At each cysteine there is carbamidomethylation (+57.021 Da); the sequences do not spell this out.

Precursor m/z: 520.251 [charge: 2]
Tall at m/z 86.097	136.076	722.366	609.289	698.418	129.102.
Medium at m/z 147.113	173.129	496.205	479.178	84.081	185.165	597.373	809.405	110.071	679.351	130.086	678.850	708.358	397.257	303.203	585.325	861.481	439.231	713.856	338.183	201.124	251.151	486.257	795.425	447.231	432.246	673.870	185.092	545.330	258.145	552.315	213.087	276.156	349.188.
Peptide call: KEIN(deam)N(deam)TYR - 0.85
Calculated mass: 1038.4982 Da
Matched intensity: 30%
Bond coverage: 4 of 7
Annotation: 86.097 -> imm. L/I; 136.076 -> imm. Y; 84.081 -> imm. K-NH3; 439.231 -> y3+; 338.183 -> y2+; 486.257 -> b4+; 258.145 -> b2+

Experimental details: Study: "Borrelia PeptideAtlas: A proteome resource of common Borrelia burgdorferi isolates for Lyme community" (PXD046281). Origin (species): Borreliella burgdorferi. Sample details: run type: fraction series; strain: B31-5A4; extract: total proteome, high pH reversed-phase fractionation; fraction: fraction 8.